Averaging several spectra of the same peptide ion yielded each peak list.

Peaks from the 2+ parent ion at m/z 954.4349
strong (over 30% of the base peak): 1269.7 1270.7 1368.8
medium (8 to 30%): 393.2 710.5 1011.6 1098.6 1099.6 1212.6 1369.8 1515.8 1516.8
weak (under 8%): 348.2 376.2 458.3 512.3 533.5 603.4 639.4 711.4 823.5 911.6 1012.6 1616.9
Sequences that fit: {"M(ox)SGTFVGNSTSIQEMFR": "high"}
Modified residues: oxidation on M1 | Chemical formula: C80H126N22O28S2 | Order not shown by the fragments: M1-G3, T10-S11, Q13-R17
Peak assignments:
376.2 → b4-NH3+
393.2 → b4+
512.3 → a5+
639.4 → b6+
710.5 → y5+
711.4 → y5+ isotope
823.5 → y6+
1011.6 → y8+
1012.6 → y8+ isotope
1098.6 → y9+
1099.6 → y9+ isotope
1212.6 → y10+
1269.7 → y11+
1270.7 → y11+ isotope
1368.8 → y12+
1369.8 → y12+ isotope
1515.8 → y13+
1516.8 → y13+ isotope
1616.9 → y14+

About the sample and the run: Source organism: Zea mays. Note that fragmentation was by HCD. Low-resolution MS/MS; allow 0.5 m/z on fragment masses.